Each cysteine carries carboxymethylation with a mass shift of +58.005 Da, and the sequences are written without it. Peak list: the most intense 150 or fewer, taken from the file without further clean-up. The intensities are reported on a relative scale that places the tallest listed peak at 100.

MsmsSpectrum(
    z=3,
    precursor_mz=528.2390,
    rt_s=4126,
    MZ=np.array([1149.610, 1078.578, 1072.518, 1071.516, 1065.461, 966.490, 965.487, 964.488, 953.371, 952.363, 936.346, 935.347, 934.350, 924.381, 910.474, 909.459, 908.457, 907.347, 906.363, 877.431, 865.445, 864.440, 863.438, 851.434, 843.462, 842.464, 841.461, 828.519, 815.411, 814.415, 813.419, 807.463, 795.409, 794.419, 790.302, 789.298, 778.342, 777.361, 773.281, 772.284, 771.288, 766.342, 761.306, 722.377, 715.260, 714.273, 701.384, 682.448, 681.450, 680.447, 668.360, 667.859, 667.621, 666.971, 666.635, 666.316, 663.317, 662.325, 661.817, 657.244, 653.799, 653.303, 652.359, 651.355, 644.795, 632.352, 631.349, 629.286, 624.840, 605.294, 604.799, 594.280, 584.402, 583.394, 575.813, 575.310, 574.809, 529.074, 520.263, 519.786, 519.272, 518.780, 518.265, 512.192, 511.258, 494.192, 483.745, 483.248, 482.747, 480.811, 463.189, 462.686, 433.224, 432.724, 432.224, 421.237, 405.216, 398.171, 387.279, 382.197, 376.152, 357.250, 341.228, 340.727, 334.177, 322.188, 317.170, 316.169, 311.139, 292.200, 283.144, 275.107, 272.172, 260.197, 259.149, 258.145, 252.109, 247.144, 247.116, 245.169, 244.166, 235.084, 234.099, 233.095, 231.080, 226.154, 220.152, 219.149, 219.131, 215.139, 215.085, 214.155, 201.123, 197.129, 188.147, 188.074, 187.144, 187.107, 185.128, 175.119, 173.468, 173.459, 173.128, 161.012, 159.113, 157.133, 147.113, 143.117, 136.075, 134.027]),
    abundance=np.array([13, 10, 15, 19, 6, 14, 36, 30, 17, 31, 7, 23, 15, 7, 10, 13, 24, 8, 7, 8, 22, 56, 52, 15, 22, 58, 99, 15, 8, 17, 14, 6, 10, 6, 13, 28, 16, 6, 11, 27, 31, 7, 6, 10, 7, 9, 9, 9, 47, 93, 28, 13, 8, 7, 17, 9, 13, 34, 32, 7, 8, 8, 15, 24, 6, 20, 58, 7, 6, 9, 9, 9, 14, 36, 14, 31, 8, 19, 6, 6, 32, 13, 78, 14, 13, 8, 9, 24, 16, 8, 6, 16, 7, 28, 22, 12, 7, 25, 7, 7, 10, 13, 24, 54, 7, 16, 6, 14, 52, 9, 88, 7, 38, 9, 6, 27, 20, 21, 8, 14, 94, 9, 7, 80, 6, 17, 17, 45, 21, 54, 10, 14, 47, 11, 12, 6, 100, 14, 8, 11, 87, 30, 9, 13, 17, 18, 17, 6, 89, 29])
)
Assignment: CVNHYGGYLCLPK
Reliability: confident
Competing matches: nothing close
Molecular formula: C70H103N17O21S2
Share of listed intensity explained: 29%
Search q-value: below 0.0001
Ion assignments:
| m/z | ion |
|---|---|
| 134.027 | a1 |
| 136.075 | Y immonium |
| 147.113 | y1 |
| 226.154 | y2-18 |
| 233.095 | a2 |
| 234.099 | a2+i |
| 244.166 | y2 |
| 245.169 | y2+i |
| 357.250 | y3 |
| 512.192 | b4 |
| 518.265 | y4 |
| 519.272 | y4+i |
| 631.349 | y5 |
| 632.352 | y5+i |
| 653.303 | y11-17^2 |
| 653.799 | y11-17^2+i |
| 657.244 | b5-18 |
| 661.817 | y11^2 |
| 662.325 | y11^2+i |
| 714.273 | b6-18 |
| 761.306 | a7 |
| 771.288 | b7-18 |
| 772.284 | b7-18+i |
| 773.281 | b7-18+2i |
| 789.298 | b7 |
| 790.302 | b7+i |
| 794.419 | y6 |
| 851.434 | y7 |
| 908.457 | y8 |
| 909.459 | y8+i |
| 934.350 | b8-18 |
| 952.363 | b8 |
| 953.371 | b8+i |
| 1071.516 | y9 |
| 1072.518 | y9+i |
Probably mixed in: VFSVAITPDHLEPR (3+), giving y1 175.119, b2 247.144, y2 272.172, b3 334.177, y5 651.355, y7 863.438, y8 964.488

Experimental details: Derived from Sus scrofa. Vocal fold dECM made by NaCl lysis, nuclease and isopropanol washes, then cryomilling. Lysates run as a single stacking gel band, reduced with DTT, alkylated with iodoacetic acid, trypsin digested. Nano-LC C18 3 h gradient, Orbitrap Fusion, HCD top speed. Sample details: material: vocal fold; treatment: native (not decellularized). The proteins underwent trypsin digestion. Acquisition was done on Orbitrap Fusion.